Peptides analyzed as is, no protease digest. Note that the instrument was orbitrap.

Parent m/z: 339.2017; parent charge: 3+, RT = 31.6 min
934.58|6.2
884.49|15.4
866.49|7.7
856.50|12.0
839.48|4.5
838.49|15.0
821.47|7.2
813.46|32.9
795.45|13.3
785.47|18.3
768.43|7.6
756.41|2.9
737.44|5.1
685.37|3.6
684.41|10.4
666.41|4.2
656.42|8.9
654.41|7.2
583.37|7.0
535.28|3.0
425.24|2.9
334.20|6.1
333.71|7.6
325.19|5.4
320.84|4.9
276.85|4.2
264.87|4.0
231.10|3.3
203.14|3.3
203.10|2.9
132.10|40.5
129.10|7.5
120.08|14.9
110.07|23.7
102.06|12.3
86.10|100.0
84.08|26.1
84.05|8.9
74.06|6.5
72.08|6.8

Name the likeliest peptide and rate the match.
KLRGQTEAL [confident]

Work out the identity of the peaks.
y1 132.10
y2 203.14
b5 583.37
b6 684.41
b7 813.46
b8 884.49
y7-H2O 756.41
b6-H2O 666.41
b6-H2O(2+) 333.71
b6-NH3(2+) 334.20
b7-H2O 795.45
b8-H2O 866.49
a6 656.42
a8 856.50
int TE-CO 203.10
int TE 231.10
T immonium 74.06
E-H2O immonium 84.05
K-NH3 immonium 84.08
L/I immonium 86.10
E immonium 102.06

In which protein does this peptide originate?
BBSome complex member BBS5 (BBS5, Q8N3I7), residues 87 to 95.